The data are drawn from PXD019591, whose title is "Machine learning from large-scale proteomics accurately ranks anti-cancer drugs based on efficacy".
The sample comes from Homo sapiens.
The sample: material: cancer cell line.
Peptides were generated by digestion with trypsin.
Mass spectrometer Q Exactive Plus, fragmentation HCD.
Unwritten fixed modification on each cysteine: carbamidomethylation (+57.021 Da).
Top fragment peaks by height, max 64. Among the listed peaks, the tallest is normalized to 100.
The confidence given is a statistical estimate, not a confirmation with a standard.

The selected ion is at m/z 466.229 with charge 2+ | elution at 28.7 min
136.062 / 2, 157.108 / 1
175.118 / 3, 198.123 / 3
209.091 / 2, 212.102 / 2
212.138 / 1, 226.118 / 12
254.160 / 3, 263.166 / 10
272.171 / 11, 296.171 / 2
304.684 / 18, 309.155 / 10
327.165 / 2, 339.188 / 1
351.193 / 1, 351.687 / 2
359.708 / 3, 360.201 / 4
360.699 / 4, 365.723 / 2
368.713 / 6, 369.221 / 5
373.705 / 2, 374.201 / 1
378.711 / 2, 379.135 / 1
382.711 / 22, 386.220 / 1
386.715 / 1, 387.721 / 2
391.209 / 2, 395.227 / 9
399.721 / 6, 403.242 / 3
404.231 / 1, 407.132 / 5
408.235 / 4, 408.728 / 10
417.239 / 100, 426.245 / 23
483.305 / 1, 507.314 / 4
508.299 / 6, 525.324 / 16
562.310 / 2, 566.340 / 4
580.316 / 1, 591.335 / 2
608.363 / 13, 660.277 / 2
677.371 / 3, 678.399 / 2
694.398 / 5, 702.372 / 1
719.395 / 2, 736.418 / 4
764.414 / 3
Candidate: PQT(+79.97)PRPR (firm)
Modifications: phosphorylation on T3
Chemical formula: C36H63N14O13P
Calculated mass: 930.4437 Da
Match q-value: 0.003
Organism: Homo sapiens
Precursor neutral mass: 930.443 Da
Peak identities:
136.062 / 2 "?", 157.108 / 1 "y1-H2O"
175.118 / 3 "y1", 198.123 / 3 "a2"
209.091 / 2 "b2-NH3", 212.102 / 2 "?"
212.138 / 1 "?", 226.118 / 12 "b2"
254.160 / 3 "y2-H2O", 263.166 / 10 "y4^2"
272.171 / 11 "y2", 296.171 / 2 "?"
304.684 / 18 "y5-H3PO4^2", 309.155 / 10 "b3-H3PO4"
327.165 / 2 "?", 339.188 / 1 "?"
351.193 / 1 "?", 351.687 / 2 "?"
359.708 / 3 "?", 360.201 / 4 "?"
360.699 / 4 "?", 365.723 / 2 "?"
368.713 / 6 "y6-H3PO4^2", 369.221 / 5 "?"
373.705 / 2 "?", 374.201 / 1 "?"
378.711 / 2 "?", 379.135 / 1 "a3"
382.711 / 22 "?", 386.220 / 1 "?"
386.715 / 1 "?", 387.721 / 2 "?"
391.209 / 2 "?", 395.227 / 9 "?"
399.721 / 6 "?", 403.242 / 3 "?"
404.231 / 1 "?", 407.132 / 5 "b3"
408.235 / 4 "?", 408.728 / 10 "?"
417.239 / 100 "p-H3PO4^2", 426.245 / 23 "?"
483.305 / 1 "?", 507.314 / 4 "y4-H2O"
508.299 / 6 "y4-NH3", 525.324 / 16 "y4"
562.310 / 2 "b5-H3PO4", 566.340 / 4 "?"
580.316 / 1 "?", 591.335 / 2 "?"
608.363 / 13 "y5-H3PO4", 660.277 / 2 "?"
677.371 / 3 "?", 678.399 / 2 "?"
694.398 / 5 "?", 702.372 / 1 "?"
719.395 / 2 "?", 736.418 / 4 "y6-H3PO4"
764.414 / 3 "?"